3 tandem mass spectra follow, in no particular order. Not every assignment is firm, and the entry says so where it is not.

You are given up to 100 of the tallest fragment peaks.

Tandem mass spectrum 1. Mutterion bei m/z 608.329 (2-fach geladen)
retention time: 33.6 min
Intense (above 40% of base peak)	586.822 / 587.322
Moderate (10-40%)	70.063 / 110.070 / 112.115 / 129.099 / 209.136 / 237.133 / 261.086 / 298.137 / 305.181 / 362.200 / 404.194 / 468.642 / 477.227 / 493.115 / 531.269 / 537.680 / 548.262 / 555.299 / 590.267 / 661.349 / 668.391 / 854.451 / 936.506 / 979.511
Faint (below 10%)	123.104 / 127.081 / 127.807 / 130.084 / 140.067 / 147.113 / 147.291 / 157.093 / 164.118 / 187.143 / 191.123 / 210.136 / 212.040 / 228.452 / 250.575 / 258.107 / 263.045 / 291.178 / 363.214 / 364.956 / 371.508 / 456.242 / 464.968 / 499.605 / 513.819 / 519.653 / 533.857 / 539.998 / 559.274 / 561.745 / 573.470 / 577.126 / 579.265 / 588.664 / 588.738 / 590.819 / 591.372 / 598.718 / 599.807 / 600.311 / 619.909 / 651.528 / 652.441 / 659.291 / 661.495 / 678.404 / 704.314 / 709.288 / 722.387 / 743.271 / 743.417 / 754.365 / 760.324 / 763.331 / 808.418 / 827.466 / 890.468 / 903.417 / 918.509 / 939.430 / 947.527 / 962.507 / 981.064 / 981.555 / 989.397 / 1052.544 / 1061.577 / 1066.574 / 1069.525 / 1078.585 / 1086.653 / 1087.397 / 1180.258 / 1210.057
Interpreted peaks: 237.133 b2, 979.511 y9, 555.299 b4, 209.136 a2, 661.349 y7, 110.070 immonium H, 668.391 b5, 362.200 y4, 477.227 y5, 548.262 y6, 854.451 b7, 305.181 y3, 600.311 prec-NH3^2+i, 599.807 prec-NH3^2, 130.084 y1-NH3, 962.507 y9-NH3, 147.113 y1, 808.418 y8, 722.387 b6-NH3, 456.242 b8^2, 1069.525 b10, 1061.577 y10-NH3, 1078.585 y10
Sequences that fit:
1. HVK(carb)FLADGSAK (probable)
Modifications: carbamylation on K3; Monoisotopic mass: 1214.6408 Da; Bond coverage: 9 of 10; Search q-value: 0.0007; Measured neutral mass: 1214.643 Da

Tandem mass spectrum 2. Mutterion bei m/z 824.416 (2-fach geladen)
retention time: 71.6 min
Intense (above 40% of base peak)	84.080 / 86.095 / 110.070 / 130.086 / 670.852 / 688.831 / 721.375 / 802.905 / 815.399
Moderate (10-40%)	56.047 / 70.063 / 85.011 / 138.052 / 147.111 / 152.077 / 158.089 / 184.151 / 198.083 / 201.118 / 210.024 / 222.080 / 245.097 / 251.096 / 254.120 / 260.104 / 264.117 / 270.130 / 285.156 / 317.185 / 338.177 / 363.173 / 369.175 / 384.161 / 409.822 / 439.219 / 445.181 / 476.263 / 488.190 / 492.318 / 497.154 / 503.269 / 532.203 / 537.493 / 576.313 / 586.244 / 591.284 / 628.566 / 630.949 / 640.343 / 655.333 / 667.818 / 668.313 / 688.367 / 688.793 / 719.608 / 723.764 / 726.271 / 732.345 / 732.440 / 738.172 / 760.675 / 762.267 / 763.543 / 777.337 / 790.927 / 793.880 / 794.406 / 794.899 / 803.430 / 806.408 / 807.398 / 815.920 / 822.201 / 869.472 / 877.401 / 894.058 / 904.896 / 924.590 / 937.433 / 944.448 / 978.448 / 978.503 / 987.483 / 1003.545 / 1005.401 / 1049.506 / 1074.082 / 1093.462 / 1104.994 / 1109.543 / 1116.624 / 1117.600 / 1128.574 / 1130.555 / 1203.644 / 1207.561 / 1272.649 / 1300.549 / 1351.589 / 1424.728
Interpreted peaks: 130.086 y1-NH3, 815.399 b7, 110.070 immonium H, 86.095 immonium L/I, 84.080 immonium K-NH3, 721.375 y13^2, 670.852 y12^2, 445.181 b3, 147.111 y1, 1203.644 y11, 591.284 y5, 476.263 y4, 944.448 b8, 1003.545 y9, 1116.624 y10, 1424.728 y13-NH3, 532.203 b4
Sequences that fit:
1. (carb)-YTHSLGLELDLSEK (uncertain)
Measured neutral mass: 1646.817 Da

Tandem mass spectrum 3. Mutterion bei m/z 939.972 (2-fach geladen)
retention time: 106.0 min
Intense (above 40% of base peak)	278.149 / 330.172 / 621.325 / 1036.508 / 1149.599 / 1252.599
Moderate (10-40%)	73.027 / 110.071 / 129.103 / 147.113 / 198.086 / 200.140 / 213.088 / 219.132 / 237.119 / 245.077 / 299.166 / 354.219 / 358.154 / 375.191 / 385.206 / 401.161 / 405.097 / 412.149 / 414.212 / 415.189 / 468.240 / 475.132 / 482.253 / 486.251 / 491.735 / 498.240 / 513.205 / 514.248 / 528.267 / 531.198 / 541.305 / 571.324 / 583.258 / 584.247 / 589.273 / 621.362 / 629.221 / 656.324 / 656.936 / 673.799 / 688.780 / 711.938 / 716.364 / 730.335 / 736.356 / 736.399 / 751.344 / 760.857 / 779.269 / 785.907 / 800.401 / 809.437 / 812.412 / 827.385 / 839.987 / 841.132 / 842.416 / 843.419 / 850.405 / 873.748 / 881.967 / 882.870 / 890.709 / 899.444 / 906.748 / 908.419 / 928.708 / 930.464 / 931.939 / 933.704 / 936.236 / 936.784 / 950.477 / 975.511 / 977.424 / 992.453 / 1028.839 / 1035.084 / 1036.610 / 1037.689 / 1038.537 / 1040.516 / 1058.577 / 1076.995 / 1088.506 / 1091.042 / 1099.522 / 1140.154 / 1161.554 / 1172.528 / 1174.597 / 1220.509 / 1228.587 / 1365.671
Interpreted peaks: 1036.508 y9, 1252.599 y11, 278.149 y2, 1149.599 y10, 850.405 y7, 514.248 b5, 730.335 b7, 843.419 b8, 930.464 b9, 129.103 a2, 147.113 y1, 401.161 b4, 486.251 a5, 1365.671 y12, 736.356 y6
Sequences that fit:
1. GVDELLCISVNDPFVMK (secure)
Modifications: none; Monoisotopic mass: 1877.9267 Da; Bond coverage: 10 of 16; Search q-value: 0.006; Measured neutral mass: 1877.929 Da

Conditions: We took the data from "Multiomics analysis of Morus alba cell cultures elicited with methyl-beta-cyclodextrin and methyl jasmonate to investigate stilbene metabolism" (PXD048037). Species: Morus alba. Peptides were produced with trypsin as the protease. Acquisition: CID on 6550 iFunnel Q-TOF LC/MS.